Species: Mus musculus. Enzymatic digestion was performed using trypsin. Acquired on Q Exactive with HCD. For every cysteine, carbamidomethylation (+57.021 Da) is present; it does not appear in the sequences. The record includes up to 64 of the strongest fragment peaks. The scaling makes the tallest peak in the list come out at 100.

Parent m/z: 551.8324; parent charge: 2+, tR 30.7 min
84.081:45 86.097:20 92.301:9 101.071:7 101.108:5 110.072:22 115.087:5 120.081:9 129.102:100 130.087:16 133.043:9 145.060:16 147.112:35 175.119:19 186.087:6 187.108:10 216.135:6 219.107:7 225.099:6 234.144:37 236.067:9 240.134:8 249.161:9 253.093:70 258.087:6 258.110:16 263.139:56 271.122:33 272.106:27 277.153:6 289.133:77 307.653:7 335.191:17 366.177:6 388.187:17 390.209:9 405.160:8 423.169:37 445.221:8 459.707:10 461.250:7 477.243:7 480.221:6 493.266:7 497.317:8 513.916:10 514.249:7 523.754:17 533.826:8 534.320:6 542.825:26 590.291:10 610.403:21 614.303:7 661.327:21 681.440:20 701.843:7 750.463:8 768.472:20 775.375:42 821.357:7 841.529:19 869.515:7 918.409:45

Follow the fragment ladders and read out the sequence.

The precursor ion at m/z 551.8324 carries charge 2+, so its neutral mass is 1101.650 Da.

The y series is read from the C-terminus and starts from water plus a proton (19.018):
y1 147.112: +128.094 = K
y2 234.144: +87.032 = S
y3 335.191: +101.047 = T
y5 493.266: +158.075 = perhaps A + S, or G + T (order unknown)
From the final y ion to the whole peptide (MH+): 609.39 = an unassigned stretch

b series, N-terminal end first, starting from the mass of a proton (1.007):
b(n) 497.317: +496.310 = an unassigned stretch
b(n) 610.403: +113.086 = L/I
b(n) 681.440: +71.037 = A
b(n) 768.472: +87.032 = S
b(n) 869.515: +101.043 = T
MH+ - H2O - last b ion: 215.13 = perhaps K + S (order unknown)

These singly charged ions give only part of the sequence: <496.310>LASTSK. Read L as L or I.

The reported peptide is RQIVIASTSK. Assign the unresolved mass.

496.310 Da is RQIV, whose residues add up to 496.312.
The peptide's calculated mass is 1101.651 Da.

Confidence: 0.99
Assignments:
m/z 84.081: Imm-K-NH3
m/z 86.097: Imm-L/I
m/z 101.071: Imm-Q
m/z 101.108: Imm-K
m/z 129.102: y1-H2O
m/z 130.087: y1-NH3
m/z 147.112: y1
m/z 216.135: y2-H2O
m/z 234.144: y2
m/z 335.191: y3
m/z 493.266: y5
m/z 497.317: b4
m/z 542.825: precursor-H2O²⁺
m/z 610.403: b5
m/z 681.440: b6
m/z 750.463: b7-H2O
m/z 768.472: b7
m/z 841.529: a8
m/z 869.515: b8